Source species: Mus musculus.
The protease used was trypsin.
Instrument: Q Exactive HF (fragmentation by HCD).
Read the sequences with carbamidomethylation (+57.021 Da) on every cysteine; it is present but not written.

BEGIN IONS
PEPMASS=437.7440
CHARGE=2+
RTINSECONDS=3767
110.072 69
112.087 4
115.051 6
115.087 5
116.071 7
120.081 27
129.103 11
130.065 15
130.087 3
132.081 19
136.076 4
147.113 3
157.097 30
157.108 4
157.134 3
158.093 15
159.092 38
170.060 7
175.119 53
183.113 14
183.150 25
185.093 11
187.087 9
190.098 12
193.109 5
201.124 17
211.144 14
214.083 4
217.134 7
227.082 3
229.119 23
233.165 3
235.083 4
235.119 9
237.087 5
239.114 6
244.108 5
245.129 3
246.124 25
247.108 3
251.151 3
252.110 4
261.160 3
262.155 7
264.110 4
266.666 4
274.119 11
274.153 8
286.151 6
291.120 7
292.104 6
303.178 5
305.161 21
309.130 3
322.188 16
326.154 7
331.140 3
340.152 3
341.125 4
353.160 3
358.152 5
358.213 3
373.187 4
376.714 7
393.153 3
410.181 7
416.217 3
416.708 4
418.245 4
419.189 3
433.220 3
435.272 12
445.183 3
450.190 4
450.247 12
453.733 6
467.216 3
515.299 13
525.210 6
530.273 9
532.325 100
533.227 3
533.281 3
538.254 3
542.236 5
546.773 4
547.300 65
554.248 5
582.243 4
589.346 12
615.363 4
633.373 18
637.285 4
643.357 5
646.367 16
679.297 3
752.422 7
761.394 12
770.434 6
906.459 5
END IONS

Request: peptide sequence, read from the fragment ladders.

Charge 2+ and m/z 437.7440 put the neutral mass of the precursor at 873.473 Da.

y series, read from the C-terminus, starting from water plus a proton (19.018):
y1 175.119: +156.101 = R
y2 303.178: +128.059 = Q
y3 450.247: +147.069 = F
y4 547.300: +97.053 = P
y5 646.367: +99.067 = V
y6 761.394: +115.027 = D
End of the y ladder to MH+: 113.09 = L/I

So the match is LDVPFQR, and its mass works out to 873.471 Da. The mass differences alone cannot distinguish L from I.

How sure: 99%
Labelled peaks: 175.119 y1 | 303.178 y2 | 450.247 y3 | 547.300 y4 | 274.153 y4++ | 646.367 y5 | 761.394 y6 | 229.119 b2 | 157.108 y1-H2O | 158.093 y1-NH3 | 286.151 y2-NH3 | 433.220 y3-NH3 | 530.273 y4-NH3 | 201.124 a2 | 373.187 int PFQ | 112.087 immonium R-NH3 | 120.081 immonium F